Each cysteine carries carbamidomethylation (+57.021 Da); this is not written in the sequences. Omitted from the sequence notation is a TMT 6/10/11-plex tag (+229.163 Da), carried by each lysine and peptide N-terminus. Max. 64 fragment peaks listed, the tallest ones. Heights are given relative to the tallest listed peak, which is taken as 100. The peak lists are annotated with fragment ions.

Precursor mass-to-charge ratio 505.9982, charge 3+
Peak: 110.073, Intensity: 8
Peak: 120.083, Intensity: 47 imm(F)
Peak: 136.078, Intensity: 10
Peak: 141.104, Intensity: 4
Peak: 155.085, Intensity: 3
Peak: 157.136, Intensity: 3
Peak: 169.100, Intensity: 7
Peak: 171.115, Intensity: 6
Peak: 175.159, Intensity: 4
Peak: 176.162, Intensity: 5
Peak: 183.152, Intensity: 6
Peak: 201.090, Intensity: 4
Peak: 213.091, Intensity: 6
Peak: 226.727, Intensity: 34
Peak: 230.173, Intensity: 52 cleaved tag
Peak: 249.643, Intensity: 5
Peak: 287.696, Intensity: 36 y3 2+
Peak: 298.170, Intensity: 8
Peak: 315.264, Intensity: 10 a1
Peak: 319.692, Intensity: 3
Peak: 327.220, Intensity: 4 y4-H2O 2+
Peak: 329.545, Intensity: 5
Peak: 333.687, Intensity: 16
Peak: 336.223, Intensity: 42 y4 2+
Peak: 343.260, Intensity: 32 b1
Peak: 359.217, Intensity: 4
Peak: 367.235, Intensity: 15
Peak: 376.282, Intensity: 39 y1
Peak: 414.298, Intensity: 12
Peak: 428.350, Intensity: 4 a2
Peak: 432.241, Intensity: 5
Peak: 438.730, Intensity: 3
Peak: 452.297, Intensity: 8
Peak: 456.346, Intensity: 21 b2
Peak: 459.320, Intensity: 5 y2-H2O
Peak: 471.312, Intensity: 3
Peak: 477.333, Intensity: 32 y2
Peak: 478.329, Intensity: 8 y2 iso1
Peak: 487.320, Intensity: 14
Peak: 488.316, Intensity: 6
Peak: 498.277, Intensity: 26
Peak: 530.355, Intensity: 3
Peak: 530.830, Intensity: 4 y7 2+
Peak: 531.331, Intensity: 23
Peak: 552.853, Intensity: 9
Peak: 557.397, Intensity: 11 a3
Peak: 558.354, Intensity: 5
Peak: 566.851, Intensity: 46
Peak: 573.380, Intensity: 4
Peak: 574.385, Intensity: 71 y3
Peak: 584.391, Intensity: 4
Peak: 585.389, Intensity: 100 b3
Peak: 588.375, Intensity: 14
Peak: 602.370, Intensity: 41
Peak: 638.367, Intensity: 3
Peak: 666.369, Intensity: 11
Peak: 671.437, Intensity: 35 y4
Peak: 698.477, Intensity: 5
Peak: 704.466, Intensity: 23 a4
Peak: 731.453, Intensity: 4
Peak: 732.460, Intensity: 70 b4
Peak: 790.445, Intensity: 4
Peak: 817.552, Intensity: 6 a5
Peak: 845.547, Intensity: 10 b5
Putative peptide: LLEFLPPTK, 99%
Molecular formula: C68[13C]8H124N12[15N]2O17
Precursor error: +16.5 ppm
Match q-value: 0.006
Neutral mass: 1514.973 Da
Residues whose order the peaks leave open: none

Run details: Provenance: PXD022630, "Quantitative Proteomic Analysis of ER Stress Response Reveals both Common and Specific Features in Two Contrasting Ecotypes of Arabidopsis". The biological material was derived from Arabidopsis thaliana. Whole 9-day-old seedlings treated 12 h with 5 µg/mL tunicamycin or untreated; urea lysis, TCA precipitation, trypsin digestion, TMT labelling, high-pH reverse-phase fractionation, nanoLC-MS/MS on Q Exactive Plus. The sample: material: whole seedlings. Proteolysis: trypsin. Fragmentation technique: HCD.